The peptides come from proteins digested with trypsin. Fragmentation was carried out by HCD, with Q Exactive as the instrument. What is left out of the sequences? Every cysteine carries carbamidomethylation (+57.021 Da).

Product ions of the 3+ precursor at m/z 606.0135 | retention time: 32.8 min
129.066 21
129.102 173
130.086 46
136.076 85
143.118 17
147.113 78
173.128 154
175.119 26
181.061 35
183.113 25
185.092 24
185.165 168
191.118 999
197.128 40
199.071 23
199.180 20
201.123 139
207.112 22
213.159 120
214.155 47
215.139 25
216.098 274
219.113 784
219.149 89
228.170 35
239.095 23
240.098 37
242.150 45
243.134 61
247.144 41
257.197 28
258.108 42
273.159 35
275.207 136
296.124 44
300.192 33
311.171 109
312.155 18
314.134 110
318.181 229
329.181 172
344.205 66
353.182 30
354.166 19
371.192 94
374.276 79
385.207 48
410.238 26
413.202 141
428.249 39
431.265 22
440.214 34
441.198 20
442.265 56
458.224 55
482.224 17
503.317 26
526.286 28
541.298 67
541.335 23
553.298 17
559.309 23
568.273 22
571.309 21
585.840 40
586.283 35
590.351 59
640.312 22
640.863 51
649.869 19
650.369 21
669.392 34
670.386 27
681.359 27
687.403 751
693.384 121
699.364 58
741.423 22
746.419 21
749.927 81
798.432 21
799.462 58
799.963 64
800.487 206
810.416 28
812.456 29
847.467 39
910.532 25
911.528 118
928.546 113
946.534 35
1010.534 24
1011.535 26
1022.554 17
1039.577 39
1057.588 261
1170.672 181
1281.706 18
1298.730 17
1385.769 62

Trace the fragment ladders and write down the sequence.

At charge 3+, a precursor m/z of 606.0135 gives a neutral mass of 1815.019 Da.

y series | from C-terminus | start H2O + H+ (19.018):
y1 147.113: +128.095 = K
y2 275.207: +128.094 = K
y3 374.276: +99.069 = V
y4 503.317: +129.041 = E
y5 590.351: +87.034 = S
y6 687.403: +97.052 = P
y7 800.487: +113.084 = L/I
y8 928.546: +128.059 = Q
y9 1057.588: +129.042 = E
y10 1170.672: +113.084 = L/I
y11 1298.730: +128.058 = Q
y12 1385.769: +87.039 = S
What remains between the final y ion and the whole peptide (MH+)? 430.26 = a gap that this step does not resolve

b ions read from the N-terminal end; the starting point is a proton (1.007):
b2 219.113: +218.106 = possibly A + F (order not shown)
b3 318.181: +99.068 = V
b4 431.265: +113.084 = L/I

That gives <gap 218.106>VLSQLEQLPSEVKK; these steps do not settle the rest. Leu and Ile weigh the same, so both are written L.

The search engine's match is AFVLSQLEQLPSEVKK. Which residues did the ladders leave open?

- AF: calculated 218.106, observed 218.106
Calculated mass 1815.014 Da; observed 1815.019 Da.

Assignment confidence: 99%
Ion assignments: 147.113 y1+, 275.207 y2+, 374.276 y3+, 503.317 y4+, 590.351 y5+, 687.403 y6+, 344.205 y6++, 800.487 y7+, 928.546 y8+, 1057.588 y9+, 1170.672 y10+, 585.840 y10++, 1298.730 y11+, 649.869 y11++, 1385.769 y12+, 693.384 y12++, 749.927 y13++, 799.462 y14++, 219.113 b2+, 318.181 b3+, 431.265 b4+, 129.102 y1-H2O+, 130.086 y1-NH3+, 257.197 y2-H2O+, 669.392 y6-H2O+, 910.532 y8-H2O+, 1039.577 y9-H2O+, 1281.706 y11-NH3+, 640.863 y11-H2O++, 741.423 b7-H2O+, 191.118 a2+, 173.128 int. LS-CO, 183.113 int. LS-H2O, 185.092 int. PS, 185.165 int. VL-CO, 201.123 int. LS, 213.159 int. VL, 214.155 int. QL-CO, 215.139 int. LE-CO, 216.098 int. SQ, 219.149 int. FV-CO, 228.170 int. VK, 240.098 int. EQ-H2O, 242.150 int. QL, 243.134 int. LE, 247.144 int. FV, 258.108 int. EQ, 296.124 int. PSE-H2O, 300.192 int. VLS, 311.171 int. LSQ-H2O, 314.134 int. PSE, 329.181 int. LSQ, 353.182 int. QLE-H2O, 371.192 int. QLE, 413.202 int. PSEV, 428.249 int. VLSQ, 442.265 int. LSQL, 458.224 int. SQLE, 541.298 int. PSEVK, 650.369 y11++ isotope, 799.963 y14++ isotope